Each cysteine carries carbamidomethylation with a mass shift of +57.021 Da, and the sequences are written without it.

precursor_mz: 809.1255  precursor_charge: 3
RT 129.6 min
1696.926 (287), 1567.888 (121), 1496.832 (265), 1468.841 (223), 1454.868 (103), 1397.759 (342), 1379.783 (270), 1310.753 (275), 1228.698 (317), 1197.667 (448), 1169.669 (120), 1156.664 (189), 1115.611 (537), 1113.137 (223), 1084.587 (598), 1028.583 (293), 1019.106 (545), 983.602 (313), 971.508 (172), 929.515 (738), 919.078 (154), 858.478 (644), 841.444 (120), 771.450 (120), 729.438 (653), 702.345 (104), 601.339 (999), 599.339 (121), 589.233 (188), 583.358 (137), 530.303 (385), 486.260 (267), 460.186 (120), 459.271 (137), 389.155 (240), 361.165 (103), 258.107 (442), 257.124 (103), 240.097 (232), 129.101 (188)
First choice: [Acetyl]-ASGMAELLRLLLSVAEKAANVAR
Match confidence: 99%
Formula: C105H185N31O32S; Explained intensity: 93%; Order taken from the database: L7-R9, N20-R23
Peak assignments:
- 459.27: y4+
- 530.30: y5+
- 601.34: y6+
- 729.44: y7+
- 858.48: y8+
- 929.52: y9+
- 1028.58: y10+
- 1115.61: y11+
- 1228.70: y12+
- 1454.87: y14+
- 919.08: y17++
- 983.60: y18++
- 1019.11: y19++
- 1113.14: y21++
- 1156.66: y22++
- 258.11: b3+
- 389.16: b4+
- 460.19: b5+
- 589.23: b6+
- 971.51: b9+
- 486.26: b9++
- 1084.59: b10+
- 1197.67: b11+
- 599.34: b11++
- 1310.75: b12+
- 1397.76: b13+
- 1496.83: b14+
- 1567.89: b15+
- 1696.93: b16+
- 841.44: y8-NH3+
- 240.10: b3-H2O+
- 1379.78: b13-H2O+
- 1169.67: a11+
- 257.12: int(AAN)

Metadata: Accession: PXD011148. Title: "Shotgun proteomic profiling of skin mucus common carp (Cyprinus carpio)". Taxonomy: Cyprinus carpio. Conditions of this sample: material: skin mucus; treatment: non-exposed control; group: non-exposed control. Protease used: trypsin. Spectra from TripleTOF 5600.